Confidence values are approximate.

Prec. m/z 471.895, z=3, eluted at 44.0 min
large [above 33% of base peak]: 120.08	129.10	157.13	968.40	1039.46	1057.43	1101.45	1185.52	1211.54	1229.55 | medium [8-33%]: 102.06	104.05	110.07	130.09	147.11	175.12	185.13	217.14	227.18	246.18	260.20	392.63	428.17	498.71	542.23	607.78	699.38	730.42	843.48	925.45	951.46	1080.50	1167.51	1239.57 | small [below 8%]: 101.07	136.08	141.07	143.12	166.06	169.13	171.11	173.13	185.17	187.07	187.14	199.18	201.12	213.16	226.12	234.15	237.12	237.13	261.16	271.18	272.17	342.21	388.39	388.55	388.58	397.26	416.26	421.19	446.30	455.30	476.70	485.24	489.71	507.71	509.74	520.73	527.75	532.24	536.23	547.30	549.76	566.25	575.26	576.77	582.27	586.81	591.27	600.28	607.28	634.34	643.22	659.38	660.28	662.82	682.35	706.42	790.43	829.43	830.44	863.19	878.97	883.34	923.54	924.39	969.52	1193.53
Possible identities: no peptide assigned

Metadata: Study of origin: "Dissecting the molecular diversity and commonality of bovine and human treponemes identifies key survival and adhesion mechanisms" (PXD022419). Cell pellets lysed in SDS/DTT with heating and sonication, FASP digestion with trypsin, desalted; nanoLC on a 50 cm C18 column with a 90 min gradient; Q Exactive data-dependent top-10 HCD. Sample conditions: organism: Treponema phagedenis; material: cell pellet. The peptides come from proteins digested with trypsin. For these measurements the instrument was Q Exactive.